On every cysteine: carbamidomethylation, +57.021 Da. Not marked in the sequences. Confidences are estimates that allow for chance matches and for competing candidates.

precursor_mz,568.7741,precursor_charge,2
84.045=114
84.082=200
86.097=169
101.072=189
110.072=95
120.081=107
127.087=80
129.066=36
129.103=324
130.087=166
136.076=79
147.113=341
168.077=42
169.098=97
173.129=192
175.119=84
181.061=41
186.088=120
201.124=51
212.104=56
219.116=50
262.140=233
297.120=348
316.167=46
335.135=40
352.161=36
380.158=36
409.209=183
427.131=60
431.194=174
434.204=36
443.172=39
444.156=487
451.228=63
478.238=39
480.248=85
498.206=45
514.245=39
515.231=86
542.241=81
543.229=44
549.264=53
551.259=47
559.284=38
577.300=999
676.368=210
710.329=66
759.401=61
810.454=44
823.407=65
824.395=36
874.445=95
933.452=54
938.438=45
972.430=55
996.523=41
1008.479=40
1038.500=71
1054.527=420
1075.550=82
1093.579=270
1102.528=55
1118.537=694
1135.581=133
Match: QGQM(ox)VPAFDK (99%)
PTMs: oxidation on M4
Molecular formula: C49H77N13O16S
Calculated mass: 1135.5332 Da
Bonds covered: 9 of 9
Neutral mass: 1135.534 Da
Assigned peaks:
| m/z | ion |
|---|---|
| 84.05 | Imm-Q-17 |
| 84.08 | Imm-K-17 |
| 101.07 | a1 |
| 120.08 | Imm-F |
| 129.10 | y1-18 |
| 130.09 | y1-17 |
| 147.11 | y1 |
| 168.08 | b2-18 |
| 169.10 | internal PA |
| 186.09 | b2 |
| 262.14 | y2 |
| 297.12 | b3-17 |
| 316.17 | internal PAF |
| 409.21 | y3 |
| 431.19 | internal PAFD |
| 443.17 | b4-18 |
| 444.16 | b4-17 |
| 480.25 | y4 |
| 542.24 | b5-18 |
| 543.23 | b5-17 |
| 559.28 | y5-18 |
| 577.30 | y5 |
| 676.37 | y6 |
| 710.33 | b7-18 |
| 759.40 | y7-64 |
| 823.41 | y7 |
| 933.45 | y8-18 |
| 972.43 | b9-18 |
| 1008.48 | y9 |

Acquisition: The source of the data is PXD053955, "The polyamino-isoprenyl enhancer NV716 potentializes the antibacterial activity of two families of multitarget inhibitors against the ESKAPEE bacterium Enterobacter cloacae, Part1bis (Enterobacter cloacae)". The sample was taken from Enterobacter cloacae. Conditions of this sample: strain: ATCC 23355; material: cell lysate; extract: streptavidin enrichment of click-labelled proteins. For digestion, trypsin was used. The measurements were made on Q Exactive Plus. These are deconvoluted peaks, so an ion of higher charge, the precursor included, can appear at its 1+ m/z.